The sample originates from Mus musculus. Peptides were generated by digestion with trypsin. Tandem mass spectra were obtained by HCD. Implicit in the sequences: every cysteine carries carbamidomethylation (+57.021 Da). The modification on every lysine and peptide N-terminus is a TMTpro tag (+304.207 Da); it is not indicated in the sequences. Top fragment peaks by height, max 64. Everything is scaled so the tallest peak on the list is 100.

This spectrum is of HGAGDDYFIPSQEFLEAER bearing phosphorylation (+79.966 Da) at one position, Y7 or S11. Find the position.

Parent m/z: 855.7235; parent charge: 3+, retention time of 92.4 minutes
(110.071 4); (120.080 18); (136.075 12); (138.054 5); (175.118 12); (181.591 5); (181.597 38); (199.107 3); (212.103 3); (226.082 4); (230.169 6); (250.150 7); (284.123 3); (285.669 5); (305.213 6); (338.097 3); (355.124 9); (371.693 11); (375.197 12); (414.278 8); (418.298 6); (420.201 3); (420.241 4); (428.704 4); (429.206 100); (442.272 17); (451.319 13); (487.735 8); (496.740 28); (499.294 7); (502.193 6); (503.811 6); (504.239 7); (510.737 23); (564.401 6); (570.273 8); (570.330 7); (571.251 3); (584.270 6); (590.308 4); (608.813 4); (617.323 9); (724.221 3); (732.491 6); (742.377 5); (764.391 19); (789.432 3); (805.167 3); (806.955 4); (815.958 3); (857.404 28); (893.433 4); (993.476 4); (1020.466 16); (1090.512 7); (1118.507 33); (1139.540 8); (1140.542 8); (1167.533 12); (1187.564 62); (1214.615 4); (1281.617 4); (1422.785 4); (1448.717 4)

Assigned site S11: HGAGDDYFIPS[+79.9663]QEFLEAER. The modification must be on S11, not on Y7, to fit b7^2 at 510.737, b7 at 1020.466 and b8 at 1167.533.

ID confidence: 0.99
What each peak is: 110.071 -> immonium H; 120.080 -> immonium F; 136.075 -> immonium Y; 175.118 -> y1; 250.150 -> b2^2; 285.669 -> b3^2; 305.213 -> tag ion; 371.693 -> b5^2; 375.197 -> y3; 414.278 -> a1; 420.201 -> b6-18^2; 429.206 -> b6^2; 442.272 -> b1; 499.294 -> b2; 504.239 -> y4; 510.737 -> b7^2; 570.330 -> b3; 584.270 -> b8^2; 617.323 -> y5; 742.377 -> b5; 764.391 -> y6; 857.404 -> b6; 893.433 -> y7; 1020.466 -> b7; 1090.512 -> y9-98; 1139.540 -> a8; 1140.542 -> a8 isotope; 1167.533 -> b8; 1187.564 -> y10-98